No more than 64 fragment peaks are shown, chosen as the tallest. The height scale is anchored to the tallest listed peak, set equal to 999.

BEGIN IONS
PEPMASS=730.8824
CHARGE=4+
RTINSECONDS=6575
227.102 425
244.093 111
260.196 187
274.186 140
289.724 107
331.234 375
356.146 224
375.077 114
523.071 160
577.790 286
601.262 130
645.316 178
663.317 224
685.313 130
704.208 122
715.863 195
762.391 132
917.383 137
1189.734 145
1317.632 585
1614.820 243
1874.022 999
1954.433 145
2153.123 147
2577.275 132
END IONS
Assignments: 260.196 = y2 +IK; 331.234 = y3 +A; 1189.734 = y10; 1874.022 = y16; 601.262 = b6-H2O; 917.383 = b8-NH3; 356.146 = int PEE
Putative IDs:
1. AFNQTGEWLPEETLDAIREYIIAIK [0.60]

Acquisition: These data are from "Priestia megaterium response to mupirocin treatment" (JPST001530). Origin (species): Priestia megaterium NBRC 15308 = ATCC 14581. The sample: strain: NBRC 15308 (ATCC 14581). The enzyme used for digestion was trypsin. The data come from Q Exactive.